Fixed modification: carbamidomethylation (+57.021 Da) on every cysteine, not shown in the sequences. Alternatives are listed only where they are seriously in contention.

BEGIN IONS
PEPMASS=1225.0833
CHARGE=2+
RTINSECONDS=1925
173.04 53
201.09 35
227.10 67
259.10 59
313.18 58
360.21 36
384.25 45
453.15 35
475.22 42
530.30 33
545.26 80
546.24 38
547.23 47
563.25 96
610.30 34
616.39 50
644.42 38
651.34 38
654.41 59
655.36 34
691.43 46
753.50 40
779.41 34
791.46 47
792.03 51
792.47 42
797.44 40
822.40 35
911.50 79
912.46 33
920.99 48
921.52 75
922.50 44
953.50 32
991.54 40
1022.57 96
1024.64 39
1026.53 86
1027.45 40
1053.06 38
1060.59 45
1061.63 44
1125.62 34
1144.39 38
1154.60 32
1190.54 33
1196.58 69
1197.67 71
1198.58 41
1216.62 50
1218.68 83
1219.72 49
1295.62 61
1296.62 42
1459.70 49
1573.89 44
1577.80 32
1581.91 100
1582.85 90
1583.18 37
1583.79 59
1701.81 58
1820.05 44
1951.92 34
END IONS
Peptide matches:
  GDSGEVVIDLDKDDEGIEEISSK, probable, 90%
Calculated monoisotopic mass: 2448.1391 Da
Precursor mass error: +5.3 ppm
Protein match: DNA polymerase sliding clamp (pcn, A9A2X4)
Residues: 168-190
Neutral mass: 2448.152 Da
Stretches of unproven order: S3-V6, I8-D9, L10-D14, E15-E18, E19-K23
Fragment annotation: y5 at 563.25; b6 at 545.26; y22²⁺ at 1196.58; b2 at 173.04; y9 at 991.54; b6 13C at 546.24; b7 at 644.42; y14 at 1577.80

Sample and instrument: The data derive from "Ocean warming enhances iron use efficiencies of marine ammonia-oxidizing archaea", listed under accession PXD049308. Organism of origin: Nitrosopumilus maritimus SCM1. Recorded for this sample: strain: SCM1; material: whole cells; medium: trace metal clean medium with 1 mM ammonia. Protease for the digest: trypsin. MS instrument: Orbitrap Fusion. Fragment masses are of low resolution, good to about 0.5 m/z.